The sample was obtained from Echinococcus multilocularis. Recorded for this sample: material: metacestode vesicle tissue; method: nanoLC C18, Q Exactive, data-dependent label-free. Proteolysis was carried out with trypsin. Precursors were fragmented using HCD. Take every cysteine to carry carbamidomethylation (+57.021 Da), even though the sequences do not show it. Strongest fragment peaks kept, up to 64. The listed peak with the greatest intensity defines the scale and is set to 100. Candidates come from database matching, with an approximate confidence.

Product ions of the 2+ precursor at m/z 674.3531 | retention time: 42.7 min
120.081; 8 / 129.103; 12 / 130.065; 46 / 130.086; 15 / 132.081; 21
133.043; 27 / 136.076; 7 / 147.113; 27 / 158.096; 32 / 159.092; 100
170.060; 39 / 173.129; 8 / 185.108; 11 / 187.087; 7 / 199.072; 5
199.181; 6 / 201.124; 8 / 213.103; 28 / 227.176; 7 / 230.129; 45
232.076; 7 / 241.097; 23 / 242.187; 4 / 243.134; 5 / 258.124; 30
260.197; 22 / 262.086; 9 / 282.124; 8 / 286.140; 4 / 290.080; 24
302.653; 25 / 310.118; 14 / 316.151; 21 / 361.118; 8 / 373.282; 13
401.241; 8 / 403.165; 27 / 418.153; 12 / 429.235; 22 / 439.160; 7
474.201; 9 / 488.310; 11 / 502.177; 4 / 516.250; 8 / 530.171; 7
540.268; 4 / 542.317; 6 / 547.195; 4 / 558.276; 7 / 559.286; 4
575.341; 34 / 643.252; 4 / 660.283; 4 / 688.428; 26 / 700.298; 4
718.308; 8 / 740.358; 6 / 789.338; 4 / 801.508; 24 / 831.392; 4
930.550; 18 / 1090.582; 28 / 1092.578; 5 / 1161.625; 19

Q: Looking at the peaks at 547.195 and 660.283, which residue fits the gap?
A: The spacing comes out at 113.088. That corresponds to leucine or isoleucine (L/I), residue mass 113.084.

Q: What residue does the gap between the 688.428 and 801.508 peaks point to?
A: The residue matching the gap of 113.080 is leucine or isoleucine (L/I), residue mass 113.084.

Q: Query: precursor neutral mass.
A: The neutral mass is 1346.692 Da, from (m/z − 1.00728) × 2.

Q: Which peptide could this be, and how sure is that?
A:
1. WACELISDIIK (confidence 99%)

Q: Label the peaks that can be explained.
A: y1 147.11 | y2 260.20 | y3 373.28 | y4 488.31 | y5 575.34 | y6 688.43 | y7 801.51 | y8 930.55 | y9 1090.58 | y10 1161.63 | b2 258.12 | b3 418.15 | b4 547.20 | b5 660.28 | y1-H2O 129.10 | y1-NH3 130.09 | y2-H2O 242.19 | a2 230.13 | int IS-CO 173.13 | int LI-CO 199.18 | int IS 201.12 | int LI 227.18 | int AC 232.08 | int EL 243.13 | int CE-CO 262.09 | int CE 290.08 | int ISD 316.15 | int ACE 361.12 | int CEL 403.17 | int LISD 429.24 | int ACEL 474.20 | int CELI 516.25 | imm. C(cam) 133.04 | imm. W 159.09